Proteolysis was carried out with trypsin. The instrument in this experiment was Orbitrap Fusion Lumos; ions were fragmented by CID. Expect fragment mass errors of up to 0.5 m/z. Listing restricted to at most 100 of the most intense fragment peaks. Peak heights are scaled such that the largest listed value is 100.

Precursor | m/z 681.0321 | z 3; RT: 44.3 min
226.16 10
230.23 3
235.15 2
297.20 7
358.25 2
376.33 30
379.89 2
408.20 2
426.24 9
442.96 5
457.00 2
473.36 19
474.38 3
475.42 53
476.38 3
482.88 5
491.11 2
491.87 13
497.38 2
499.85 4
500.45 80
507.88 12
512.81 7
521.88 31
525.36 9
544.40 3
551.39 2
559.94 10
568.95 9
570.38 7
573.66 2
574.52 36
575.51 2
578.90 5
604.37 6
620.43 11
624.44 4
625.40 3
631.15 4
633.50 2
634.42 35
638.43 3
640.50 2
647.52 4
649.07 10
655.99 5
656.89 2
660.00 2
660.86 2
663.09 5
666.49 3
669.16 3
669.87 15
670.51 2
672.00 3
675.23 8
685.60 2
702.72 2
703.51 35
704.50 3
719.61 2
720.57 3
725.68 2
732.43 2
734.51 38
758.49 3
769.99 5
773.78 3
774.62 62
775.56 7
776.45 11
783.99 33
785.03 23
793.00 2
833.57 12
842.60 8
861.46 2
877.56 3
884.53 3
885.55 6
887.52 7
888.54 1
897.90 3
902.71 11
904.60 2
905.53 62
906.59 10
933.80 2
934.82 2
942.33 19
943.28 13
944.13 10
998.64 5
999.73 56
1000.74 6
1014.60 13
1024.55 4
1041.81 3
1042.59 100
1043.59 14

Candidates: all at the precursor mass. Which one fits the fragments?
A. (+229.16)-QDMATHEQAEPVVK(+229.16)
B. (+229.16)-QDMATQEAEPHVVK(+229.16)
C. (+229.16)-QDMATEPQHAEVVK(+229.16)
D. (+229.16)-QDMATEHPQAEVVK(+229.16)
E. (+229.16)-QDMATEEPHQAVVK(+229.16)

D = (+229.16)-QDMATEHPQAEVVK(+229.16). Count of matched b and y ions: 21 for A, 17 for B, 21 for C, 27 for D and 19 for E.

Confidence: 99%
Assignments:
mz,ion
358.25,b1
376.33,y1
473.36,b2
474.38,b2 isotope
475.42,y2
476.38,y2 isotope
500.45,y7 2+
521.88,b7 2+
559.94,y8-H2O 2+
568.95,y8 2+
570.38,b8 2+
574.52,y3
575.51,y3 isotope
604.37,b3
634.42,b9 2+
669.87,b10 2+
703.51,y4
704.50,y4 isotope
734.51,b11 2+
758.49,b5-H2O
774.62,y5
775.56,y5 isotope
776.45,b5
783.99,b12 2+
833.57,b13 2+ or y13-H2O 2+
842.60,y13 2+
887.52,b6-H2O
888.54,b6-H2O isotope
902.71,y6
905.53,b6
906.59,b6 isotope
999.73,y7
1000.74,y7 isotope
1024.55,b7-H2O
1042.59,b7
1043.59,b7 isotope